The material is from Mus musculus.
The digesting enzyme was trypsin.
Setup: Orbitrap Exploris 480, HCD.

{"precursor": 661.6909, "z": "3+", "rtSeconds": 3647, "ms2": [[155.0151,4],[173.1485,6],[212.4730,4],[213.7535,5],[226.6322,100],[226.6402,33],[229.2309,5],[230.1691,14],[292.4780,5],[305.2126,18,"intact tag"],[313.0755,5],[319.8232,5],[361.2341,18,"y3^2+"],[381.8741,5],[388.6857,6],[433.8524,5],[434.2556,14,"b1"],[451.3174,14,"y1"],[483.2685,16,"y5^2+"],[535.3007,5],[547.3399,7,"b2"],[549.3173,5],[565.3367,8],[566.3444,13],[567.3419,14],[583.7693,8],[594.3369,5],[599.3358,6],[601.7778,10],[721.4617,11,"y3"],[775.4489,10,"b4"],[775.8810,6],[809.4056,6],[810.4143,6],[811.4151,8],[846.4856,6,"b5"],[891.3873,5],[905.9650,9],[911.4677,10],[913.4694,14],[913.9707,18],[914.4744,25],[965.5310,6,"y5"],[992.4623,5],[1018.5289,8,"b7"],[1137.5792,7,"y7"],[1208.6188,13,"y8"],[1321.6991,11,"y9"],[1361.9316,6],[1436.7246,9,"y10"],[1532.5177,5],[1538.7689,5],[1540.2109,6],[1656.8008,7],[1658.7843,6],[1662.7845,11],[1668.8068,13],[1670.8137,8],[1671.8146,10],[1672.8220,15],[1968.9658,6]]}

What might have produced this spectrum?
[TMTpro]-ELDIAGDEDNRK[TMTpro]
Confidence in the match: very high